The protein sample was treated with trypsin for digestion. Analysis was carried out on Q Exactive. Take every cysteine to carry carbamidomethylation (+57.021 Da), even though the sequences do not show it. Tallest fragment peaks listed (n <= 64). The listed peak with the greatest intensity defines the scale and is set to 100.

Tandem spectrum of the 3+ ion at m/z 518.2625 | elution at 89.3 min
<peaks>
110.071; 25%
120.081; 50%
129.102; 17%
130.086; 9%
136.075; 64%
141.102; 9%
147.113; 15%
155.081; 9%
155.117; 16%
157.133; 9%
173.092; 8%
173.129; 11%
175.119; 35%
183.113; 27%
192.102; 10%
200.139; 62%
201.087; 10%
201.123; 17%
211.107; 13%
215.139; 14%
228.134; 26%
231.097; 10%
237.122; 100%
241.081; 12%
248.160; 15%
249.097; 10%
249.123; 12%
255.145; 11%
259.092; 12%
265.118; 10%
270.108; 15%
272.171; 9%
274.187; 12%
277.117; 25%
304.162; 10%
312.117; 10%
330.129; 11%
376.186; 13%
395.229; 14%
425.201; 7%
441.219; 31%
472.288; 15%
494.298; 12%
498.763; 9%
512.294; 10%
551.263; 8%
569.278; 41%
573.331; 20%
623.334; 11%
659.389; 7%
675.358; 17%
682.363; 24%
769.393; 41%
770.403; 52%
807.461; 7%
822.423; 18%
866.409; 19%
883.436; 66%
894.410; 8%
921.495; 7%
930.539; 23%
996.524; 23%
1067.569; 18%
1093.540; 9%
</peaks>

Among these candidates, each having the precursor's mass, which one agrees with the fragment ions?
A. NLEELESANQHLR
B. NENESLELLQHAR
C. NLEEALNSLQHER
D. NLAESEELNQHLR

C fits best.

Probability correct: 99%
Peak annotations: 110.071 is immonium H, 175.119 is y1, 200.139 is a2, 211.107 is b2-NH3, 228.134 is b2, 304.162 is y2, 312.117 is internal-EEA-H2O, 330.129 is internal-EEA, 441.219 is y3, 498.763 is y8^2, 551.263 is y4-H2O, 569.278 is y4, 682.363 is y5, 769.393 is y6, 866.409 is y7-NH3, 883.436 is y7, 996.524 is y8